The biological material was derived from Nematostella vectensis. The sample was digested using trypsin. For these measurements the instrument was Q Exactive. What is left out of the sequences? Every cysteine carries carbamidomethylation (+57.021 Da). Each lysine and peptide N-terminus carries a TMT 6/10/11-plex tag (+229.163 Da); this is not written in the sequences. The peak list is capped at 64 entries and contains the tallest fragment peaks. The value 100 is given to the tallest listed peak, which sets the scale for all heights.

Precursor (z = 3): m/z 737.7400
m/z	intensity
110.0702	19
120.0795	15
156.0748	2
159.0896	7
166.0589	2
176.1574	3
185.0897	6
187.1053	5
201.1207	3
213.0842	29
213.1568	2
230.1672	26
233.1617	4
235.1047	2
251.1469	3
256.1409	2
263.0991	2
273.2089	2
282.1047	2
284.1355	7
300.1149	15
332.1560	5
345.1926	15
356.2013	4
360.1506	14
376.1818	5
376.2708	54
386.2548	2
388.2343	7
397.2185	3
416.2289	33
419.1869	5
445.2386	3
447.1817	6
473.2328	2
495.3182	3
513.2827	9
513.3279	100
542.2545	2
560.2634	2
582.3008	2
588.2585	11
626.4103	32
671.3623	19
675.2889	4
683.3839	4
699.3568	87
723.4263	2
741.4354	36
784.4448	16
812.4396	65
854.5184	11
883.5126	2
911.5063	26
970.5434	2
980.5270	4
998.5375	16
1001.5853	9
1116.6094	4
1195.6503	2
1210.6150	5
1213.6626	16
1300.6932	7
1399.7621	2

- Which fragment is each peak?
  376.27	y1
513.33	y2
626.41	y3
741.44	y4
854.52	y5
1001.59	y6
1116.61	y7
1213.66	y8
1300.69	y9
1399.76	y10
345.19	b1
416.23	b2
513.28	b3
699.36	b4
812.44	b5
911.51	b6
998.54	b7
1210.62	b9
495.32	y2-18
723.43	y4-18
1195.65	y8-18
980.53	b7-18
388.23	a2
671.36	a4
784.44	a5
883.51	a6
970.54	a7
185.09	internal SP
187.11	internal VS
213.08	internal PD
213.16	internal IV
235.10	internal DF-28
251.15	internal IH
256.14	internal PW-28
263.10	internal DF
282.10	internal SPD-18
284.14	internal PW
300.11	internal SPD
360.15	internal PDF
376.18	internal DFI
397.22	internal PWI
447.18	internal SPDF
473.23	internal PDFI
588.26	internal PDFID
110.07	imm. H
120.08	imm. F
159.09	imm. W
230.17	whole tag

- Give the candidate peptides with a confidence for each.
  DAPWIVSPDFIDIHK
Confidence: secure, 99%